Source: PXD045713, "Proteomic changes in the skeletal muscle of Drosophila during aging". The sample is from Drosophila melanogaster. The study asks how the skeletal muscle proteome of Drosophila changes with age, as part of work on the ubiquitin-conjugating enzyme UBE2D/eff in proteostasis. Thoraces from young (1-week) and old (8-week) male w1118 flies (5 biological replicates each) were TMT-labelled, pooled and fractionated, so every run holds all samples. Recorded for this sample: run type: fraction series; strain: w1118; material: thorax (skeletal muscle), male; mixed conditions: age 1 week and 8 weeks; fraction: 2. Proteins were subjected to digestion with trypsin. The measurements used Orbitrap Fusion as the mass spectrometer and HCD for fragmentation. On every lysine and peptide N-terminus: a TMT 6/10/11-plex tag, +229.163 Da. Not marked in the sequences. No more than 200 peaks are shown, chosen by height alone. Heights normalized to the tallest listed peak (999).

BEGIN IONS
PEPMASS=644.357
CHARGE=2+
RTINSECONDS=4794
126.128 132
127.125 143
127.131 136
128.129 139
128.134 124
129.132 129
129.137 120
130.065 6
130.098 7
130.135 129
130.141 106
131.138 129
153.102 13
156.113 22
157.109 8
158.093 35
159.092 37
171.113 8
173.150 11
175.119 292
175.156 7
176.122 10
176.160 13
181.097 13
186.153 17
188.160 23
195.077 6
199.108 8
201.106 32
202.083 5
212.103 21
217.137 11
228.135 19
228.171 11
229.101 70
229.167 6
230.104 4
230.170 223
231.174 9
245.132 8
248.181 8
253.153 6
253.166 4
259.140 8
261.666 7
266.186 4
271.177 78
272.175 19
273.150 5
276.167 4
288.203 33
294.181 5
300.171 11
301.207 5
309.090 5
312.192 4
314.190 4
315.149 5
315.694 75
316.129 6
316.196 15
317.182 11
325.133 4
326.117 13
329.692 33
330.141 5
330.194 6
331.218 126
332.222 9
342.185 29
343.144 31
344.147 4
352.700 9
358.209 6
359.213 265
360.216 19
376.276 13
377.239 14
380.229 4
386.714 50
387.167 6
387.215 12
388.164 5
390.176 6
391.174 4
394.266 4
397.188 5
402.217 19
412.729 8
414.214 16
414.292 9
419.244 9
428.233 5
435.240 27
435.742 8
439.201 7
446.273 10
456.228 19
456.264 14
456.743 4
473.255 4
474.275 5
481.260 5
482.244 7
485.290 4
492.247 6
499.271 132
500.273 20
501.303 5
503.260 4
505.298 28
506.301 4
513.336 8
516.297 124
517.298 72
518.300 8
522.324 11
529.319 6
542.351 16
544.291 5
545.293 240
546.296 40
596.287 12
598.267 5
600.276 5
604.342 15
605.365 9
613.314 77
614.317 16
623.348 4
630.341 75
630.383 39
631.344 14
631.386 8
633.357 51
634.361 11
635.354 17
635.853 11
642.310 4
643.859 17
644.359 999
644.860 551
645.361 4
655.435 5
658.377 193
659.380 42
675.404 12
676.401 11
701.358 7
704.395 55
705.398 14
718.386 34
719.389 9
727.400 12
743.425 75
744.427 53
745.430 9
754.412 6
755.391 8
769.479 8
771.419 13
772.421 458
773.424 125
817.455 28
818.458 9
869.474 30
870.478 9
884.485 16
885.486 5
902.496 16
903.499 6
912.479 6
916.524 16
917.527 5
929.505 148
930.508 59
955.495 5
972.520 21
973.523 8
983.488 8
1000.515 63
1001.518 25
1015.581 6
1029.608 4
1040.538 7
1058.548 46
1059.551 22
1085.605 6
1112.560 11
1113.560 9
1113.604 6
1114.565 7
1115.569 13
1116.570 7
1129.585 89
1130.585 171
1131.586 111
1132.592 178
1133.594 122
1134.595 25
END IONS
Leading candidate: EWINPMIR - 0.99
Modified residues: only the fixed ones; Molecular formula: C56[13C]4H95N14[15N]O14S; Explained intensity: 77%; Bonds covered: 7 of 7; From protein: PDZ and LIM domain protein Zasp (Zasp52, A1ZA47); Position in protein: 860-867; Organism: Drosophila melanogaster; Neutral mass: 1286.699 Da
Identified fragments:
175.119: y1
288.203: y2
419.244: y3
516.297: y4
630.341: y5
743.425: y6
929.505: y7
359.213: b1
545.293: b2
658.377: b3
772.421: b4
869.474: b5
1000.515: b6
1113.604: b7
157.109: y1-H2O
158.093: y1-NH3
271.177: y2-NH3
402.217: y3-NH3
499.271: y4-NH3
613.314: y5-NH3
912.479: y7-NH3
456.743: y7-NH3(2+)
754.412: b4-H2O
755.391: b4-NH3
983.488: b6-NH3
331.218: a1
630.383: a3
744.427: a4
972.520: a6
1085.605: a7
635.354: parent-H2O(2+)
644.359: parent(2+)
201.106: internal PM-CO
212.103: internal NP
217.137: internal MI-CO
228.135: internal IN
229.101: internal PM
245.132: internal MI
272.175: internal WI-CO
300.171: internal WI
342.185: internal PMI
343.144: internal NPM
414.214: internal WIN
456.228: internal INPM
159.092: immonium W
230.170: intact tag
126.128: reporter ion
127.125: reporter ion
127.131: reporter ion
128.129: reporter ion
128.134: reporter ion
129.132: reporter ion
129.137: reporter ion
130.135: reporter ion
130.141: reporter ion
131.138: reporter ion
176.122: y1 iso1
230.104: internal PM iso1
231.174: intact tag iso1
332.222: a1 iso1
344.147: internal NPM iso1
360.216: b1 iso1
500.273: y4-NH3 iso1
517.298: y4 iso1
518.300: y4 iso2
546.296: b2 iso1
614.317: y5-NH3 iso1
631.344: y5 iso1
631.386: a3 iso1
635.853: parent-H2O(2+) iso1
644.860: parent(2+) iso1
645.361: parent(2+) iso2
659.380: b3 iso1
745.430: a4 iso1
773.424: b4 iso1
870.478: b5 iso1
930.508: y7 iso1
973.523: a6 iso1
1001.518: b6 iso1